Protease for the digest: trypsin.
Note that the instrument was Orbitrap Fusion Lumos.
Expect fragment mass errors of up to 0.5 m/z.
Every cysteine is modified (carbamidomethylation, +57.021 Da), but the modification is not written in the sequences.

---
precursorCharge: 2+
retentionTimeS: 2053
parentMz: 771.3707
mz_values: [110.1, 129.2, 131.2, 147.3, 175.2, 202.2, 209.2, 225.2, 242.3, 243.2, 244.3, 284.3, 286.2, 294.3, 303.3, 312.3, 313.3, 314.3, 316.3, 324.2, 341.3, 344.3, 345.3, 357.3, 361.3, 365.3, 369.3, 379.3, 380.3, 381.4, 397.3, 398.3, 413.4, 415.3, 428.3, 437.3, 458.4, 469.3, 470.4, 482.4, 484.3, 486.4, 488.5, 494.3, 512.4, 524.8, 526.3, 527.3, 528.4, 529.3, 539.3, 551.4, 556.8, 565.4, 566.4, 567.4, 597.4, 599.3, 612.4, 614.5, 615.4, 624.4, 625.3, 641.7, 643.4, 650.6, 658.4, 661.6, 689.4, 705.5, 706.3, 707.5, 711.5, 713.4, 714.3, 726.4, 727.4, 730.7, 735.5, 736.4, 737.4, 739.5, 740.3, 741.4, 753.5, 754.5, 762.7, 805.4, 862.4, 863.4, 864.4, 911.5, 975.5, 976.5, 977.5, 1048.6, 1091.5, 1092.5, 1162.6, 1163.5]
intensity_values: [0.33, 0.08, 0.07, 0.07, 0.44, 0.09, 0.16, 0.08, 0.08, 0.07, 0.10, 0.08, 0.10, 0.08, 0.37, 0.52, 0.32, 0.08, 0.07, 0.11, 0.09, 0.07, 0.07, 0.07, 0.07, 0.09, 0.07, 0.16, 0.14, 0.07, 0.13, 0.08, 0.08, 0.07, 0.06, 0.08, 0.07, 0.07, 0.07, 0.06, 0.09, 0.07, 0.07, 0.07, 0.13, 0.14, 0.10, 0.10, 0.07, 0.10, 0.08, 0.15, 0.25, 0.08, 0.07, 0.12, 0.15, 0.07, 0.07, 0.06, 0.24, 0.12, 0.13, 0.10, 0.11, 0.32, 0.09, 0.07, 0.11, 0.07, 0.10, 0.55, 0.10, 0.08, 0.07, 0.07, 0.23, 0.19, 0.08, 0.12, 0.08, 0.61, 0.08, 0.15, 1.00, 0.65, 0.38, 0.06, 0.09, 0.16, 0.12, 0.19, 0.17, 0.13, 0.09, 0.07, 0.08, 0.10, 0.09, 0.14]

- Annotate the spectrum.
  110.1	imm(H)
175.2	y1
202.2	b2
286.2	y2-NH3
303.3	y2
415.3	y3-NH3
488.5	y8^2
512.4	y4-NH3
529.3	y4
539.3	a5
556.8	y9^2
567.4	b5
614.5	y10^2
624.4	b6
658.4	y5-H2O
762.7	precursor-H2O^2
805.4	y6
975.5	y8
976.5	y8 iso1
1092.5	b10-H2O

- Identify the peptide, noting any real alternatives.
  NSLDHGIEM(+15.99)PEKR
Match confidence: 99%

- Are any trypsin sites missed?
  1 skipped, after K12.

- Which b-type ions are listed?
  b2, b5 and b6.

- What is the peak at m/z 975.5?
  m/z 975.5 is labelled y8, which refers to the last 8 residues (GIEMPEKR), charge 1+.

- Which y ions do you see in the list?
  y1, y2, y4, y6, y8, y9 and y10.